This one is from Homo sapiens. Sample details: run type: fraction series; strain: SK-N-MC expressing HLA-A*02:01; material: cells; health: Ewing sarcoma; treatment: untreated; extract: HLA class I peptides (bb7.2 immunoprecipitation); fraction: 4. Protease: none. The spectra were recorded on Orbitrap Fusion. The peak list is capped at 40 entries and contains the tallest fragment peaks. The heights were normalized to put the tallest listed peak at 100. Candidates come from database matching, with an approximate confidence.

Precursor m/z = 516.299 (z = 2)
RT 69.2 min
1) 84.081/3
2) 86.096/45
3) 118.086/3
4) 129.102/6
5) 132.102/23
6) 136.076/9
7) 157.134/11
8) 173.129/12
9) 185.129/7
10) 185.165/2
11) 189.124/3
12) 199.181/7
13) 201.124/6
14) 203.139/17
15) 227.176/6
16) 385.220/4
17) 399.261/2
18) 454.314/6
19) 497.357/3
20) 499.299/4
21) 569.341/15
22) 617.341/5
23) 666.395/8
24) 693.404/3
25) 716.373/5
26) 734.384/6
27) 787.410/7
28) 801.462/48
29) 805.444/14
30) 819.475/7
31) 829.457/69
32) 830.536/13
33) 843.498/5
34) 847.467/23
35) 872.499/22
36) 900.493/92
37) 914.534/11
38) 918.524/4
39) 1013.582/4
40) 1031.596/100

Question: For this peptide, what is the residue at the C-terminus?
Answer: Leucine or isoleucine (L/I)

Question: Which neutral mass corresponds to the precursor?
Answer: 1030.583 Da. Working: subtract the proton mass 1.00728 from the m/z, then multiply by 2.

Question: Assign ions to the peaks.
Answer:
y1: 132.102
y2: 203.139
y6: 734.384
y7: 847.467
b2: 185.129
b4: 454.314
b5: 569.341
b6: 666.395
b7: 829.457
b8: 900.493
y6-H2O: 716.373
a2: 157.134
a7: 801.462
a8: 872.499
prec: 1031.596
int. LL-CO: 199.181
int. LL: 227.176
int. LRD: 385.220
immonium L/I: 86.096
immonium Y: 136.076

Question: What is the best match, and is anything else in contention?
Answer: ALLRDPYAL, probability 0.99

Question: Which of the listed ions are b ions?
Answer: b2, b4, b5, b6, b7 and b8.

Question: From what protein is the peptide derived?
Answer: Phosphorylase b kinase gamma catalytic chain, liver/testis isoform (PHKG2, P15735), residues 335 to 343.

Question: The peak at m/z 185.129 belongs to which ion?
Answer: Peak at m/z 185.129, assigned b2: the first 2 residues (AL), charge 1+.